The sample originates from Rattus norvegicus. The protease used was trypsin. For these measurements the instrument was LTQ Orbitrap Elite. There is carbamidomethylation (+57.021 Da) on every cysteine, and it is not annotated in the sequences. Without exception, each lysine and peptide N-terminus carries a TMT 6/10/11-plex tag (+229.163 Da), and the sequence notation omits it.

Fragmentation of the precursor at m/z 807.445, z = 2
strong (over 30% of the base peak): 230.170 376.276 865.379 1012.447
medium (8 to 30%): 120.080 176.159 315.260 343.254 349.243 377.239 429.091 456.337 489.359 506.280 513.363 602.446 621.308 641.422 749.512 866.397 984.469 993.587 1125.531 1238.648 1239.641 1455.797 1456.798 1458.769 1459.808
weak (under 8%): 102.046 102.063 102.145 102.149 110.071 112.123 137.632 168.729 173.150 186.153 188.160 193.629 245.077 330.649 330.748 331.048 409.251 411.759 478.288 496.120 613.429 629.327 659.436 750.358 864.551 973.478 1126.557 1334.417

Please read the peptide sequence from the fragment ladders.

At charge 2+, a precursor m/z of 807.445 gives a neutral mass of 1612.875 Da.

y ions read from the C-terminal end; the starting point is water plus a proton (19.018):
y1 376.276: +357.258 = K(+229.16)
y2 489.359: +113.083 = L/I
y3 602.446: +113.087 = L/I
y4 749.512: +147.066 = F
y6 993.587: +244.075 = a mass that would fit D + E, or M(+15.99) + P
Taking the last y ion from MH+ leaves 620.30 = an unresolved gap

The b-ion series, read from the N-terminus, with a start of 1.007 (one proton):
b1 377.239: +376.232 = F with the terminal +229.16
b2 506.280: +129.041 = E
b3 621.308: +115.028 = D
b4 750.358: +129.050 = E
b5 865.379: +115.021 = tentatively D
b6 1012.447: +147.068 = F
b7 1125.531: +113.084 = L/I
From the final b ion to the full peptide (MH+, water subtracted): 470.34 = a mass that would fit K(+229.16) + L/I

These steps get as far as FEDE{115.021}FLLK, leaving the gaps open. L stands for leucine or isoleucine, which have the same mass.

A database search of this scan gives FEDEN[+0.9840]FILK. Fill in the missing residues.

115.021 Da is N[+0.9840], whose residues add up to 115.027.
The peptide's calculated mass is 1612.875 Da.

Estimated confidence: 0.99
Explained peaks:
376.276 → y1
489.359 → y2
602.446 → y3
749.512 → y4
993.587 → y6
377.239 → b1
506.280 → b2
621.308 → b3
750.358 → b4
865.379 → b5
1012.447 → b6
1125.531 → b7
349.243 → a1
478.288 → a2
245.077 → internal ED
120.080 → imm(F)
230.170 → tag ion